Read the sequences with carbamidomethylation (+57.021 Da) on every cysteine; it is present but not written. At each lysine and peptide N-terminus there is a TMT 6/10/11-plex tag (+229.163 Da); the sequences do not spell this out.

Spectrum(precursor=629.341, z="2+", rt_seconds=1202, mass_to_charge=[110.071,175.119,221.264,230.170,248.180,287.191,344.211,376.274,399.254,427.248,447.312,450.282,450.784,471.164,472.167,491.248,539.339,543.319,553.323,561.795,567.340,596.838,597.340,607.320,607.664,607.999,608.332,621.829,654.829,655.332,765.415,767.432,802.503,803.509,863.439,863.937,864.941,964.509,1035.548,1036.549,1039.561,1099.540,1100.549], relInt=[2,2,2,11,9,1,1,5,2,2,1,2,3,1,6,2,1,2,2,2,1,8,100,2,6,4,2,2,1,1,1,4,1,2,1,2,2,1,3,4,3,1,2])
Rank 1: GGM[Oxidation]PMYK [0.90]
PTMs: oxidation on M3; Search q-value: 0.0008; Measured neutral mass: 1256.667 Da; Stretches of unproven order: P4-M5
Labelled peaks: 230.170 (tag ion); 287.191 (b1+); 344.211 (b2+); 376.274 (y1+); 427.248 (b3-CH4SO+); 491.248 (b3+); 539.339 (y2+); 597.340 (parent-CH4SO++); 767.432 (y4+)

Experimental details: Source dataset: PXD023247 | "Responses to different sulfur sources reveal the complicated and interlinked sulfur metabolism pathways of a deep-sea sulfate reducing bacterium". The biological source of the sample is Oceanidesulfovibrio marinus. Sample conditions: run type: fraction series; strain: CS1; material: cells. The sample was digested using trypsin. Measured on Q Exactive Plus (HCD).